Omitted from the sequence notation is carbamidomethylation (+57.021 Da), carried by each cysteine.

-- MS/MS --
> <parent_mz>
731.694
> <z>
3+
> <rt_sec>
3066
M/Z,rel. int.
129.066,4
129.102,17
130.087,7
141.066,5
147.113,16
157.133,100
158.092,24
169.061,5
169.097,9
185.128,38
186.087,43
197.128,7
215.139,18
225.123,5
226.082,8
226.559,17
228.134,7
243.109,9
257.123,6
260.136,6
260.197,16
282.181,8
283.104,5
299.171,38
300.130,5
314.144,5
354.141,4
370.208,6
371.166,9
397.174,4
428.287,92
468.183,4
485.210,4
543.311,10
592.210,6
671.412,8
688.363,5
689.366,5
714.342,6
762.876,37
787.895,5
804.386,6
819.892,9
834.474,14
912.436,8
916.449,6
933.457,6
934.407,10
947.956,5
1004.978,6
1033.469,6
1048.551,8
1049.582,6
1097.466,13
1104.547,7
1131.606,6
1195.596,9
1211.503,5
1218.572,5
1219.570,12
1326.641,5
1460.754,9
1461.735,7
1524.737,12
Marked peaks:
mz,ion
147.113,y(1) +K
260.197,y(2) +L
428.287,y(4) +PA
543.311,y(5) +D
671.412,y(6) +K
834.474,y(7) +Y
1195.596,y(10) +M[+15.9949]DV
1326.641,y(11) +M
714.342,y(12) 2+ +T
1524.737,y(13) +P
762.876,y(13) 2+
819.892,y(14) 2+ +N
912.436,y(16) 2+ +GQ
947.956,y(17) 2+ +A
1004.978,y(18) 2+ +N
185.128,b(2) +AI
299.171,b(3) +N
370.208,b(4) +A
129.102,y(1)-H2O
130.087,y(1)-NH3
1131.606,y(10)-CH4SO
787.895,y(14)-CH4SO 2+
157.133,a(2)
129.066,int. AG
158.092,int. NA-CO
169.097,int. PA
186.087,int. NA
228.134,int. IN
243.109,int. QN
257.123,int. AGQ
282.181,int. PAL
300.130,int. GQN
371.166,int. NAGQ
592.210,int. PTMM[+15.9949]D
Ranked matches: {"AINAGQNPTMM[+15.9949]DVYKDPALK": "90%", "AINAGQNPTM[+15.9949]MDVYKDPALK": "5%"}
Positional isomers that this scan does not fully resolve.
Mods: oxidation on M11
Formula: C94H153N25O31S2
Theoretical neutral mass: 2192.0606 Da
Intensity explained: 74%
Backbone bonds with an ion: 14 of 19
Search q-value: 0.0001
Organism: Fervidobacterium pennivorans
Observed mass: 2192.060 Da
Residues whose order the peaks leave open: A1-I2, G5-Q6, M11-V13, P17-A18

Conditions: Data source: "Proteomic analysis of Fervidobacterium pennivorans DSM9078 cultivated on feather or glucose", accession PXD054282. The specimen is from Fervidobacterium pennivorans DSM 9078. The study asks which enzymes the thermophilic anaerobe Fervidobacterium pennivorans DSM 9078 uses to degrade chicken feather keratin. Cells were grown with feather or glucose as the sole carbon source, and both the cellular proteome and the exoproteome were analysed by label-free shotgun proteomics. Sample conditions: strain: DSM 9078; genome: CP003260. The peptides result from digestion with trypsin. The instrument used was Orbitrap Exploris 480.